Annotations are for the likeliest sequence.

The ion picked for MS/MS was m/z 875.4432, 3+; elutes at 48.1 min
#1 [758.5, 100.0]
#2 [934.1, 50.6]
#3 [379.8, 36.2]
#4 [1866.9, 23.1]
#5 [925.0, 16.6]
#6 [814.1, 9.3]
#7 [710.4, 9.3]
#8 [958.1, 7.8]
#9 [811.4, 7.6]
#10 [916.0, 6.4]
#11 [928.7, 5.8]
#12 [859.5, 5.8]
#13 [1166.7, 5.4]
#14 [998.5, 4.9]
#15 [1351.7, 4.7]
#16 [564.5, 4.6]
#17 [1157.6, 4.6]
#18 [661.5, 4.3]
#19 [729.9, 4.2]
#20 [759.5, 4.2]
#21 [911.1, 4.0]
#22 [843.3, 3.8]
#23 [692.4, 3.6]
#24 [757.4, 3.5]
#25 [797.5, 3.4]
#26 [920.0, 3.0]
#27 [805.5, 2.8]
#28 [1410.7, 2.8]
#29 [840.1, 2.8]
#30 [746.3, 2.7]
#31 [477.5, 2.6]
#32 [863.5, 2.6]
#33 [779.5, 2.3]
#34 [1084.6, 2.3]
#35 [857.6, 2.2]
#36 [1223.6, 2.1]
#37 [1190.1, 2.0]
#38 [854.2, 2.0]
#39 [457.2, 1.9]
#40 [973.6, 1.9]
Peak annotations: {"477.5": "y2", "564.5": "y3", "661.5": "y4", "758.5": "y5", "379.8": "y5^2", "928.7": "y7", "729.9": "y15^2", "814.1": "y17^2", "857.6": "y18^2", "958.1": "y21^2", "1190.1": "y27^2", "457.2": "b6", "710.4": "b9", "797.5": "b10", "998.5": "b13", "1166.7": "b15", "1223.6": "b16", "1351.7": "b18", "1866.9": "b25", "934.1": "b25^2", "779.5": "b10-18", "840.1": "b23-18^2", "925.0": "b25-18^2", "759.5": "y5 iso1"}
Best match: TGSPGGPGVSGGSPAGGAGGGSSGLPPSTK[TMT6plex] - 0.99
Chemical formula: C106[13C]4H179N32[15N]O41 | Calculated monoisotopic mass: 2623.3041 Da | Precursor mass error: +1.4 ppm | Explained intensity: 84% | Bond coverage: 14 of 29 | From protein: Cytoplasmic dynein 1 light intermediate chain 1 (DYNC1LI1, Q9Y6G9) | Location: 456-485 | Species: Homo sapiens

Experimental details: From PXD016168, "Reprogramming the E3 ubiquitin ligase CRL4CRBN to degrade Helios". The analysed material came from Homo sapiens. Cleavage enzyme: trypsin. Mass spectrometer: Orbitrap Fusion Lumos. Fragmentation method: CID. Fragment tolerance: 0.5 m/z.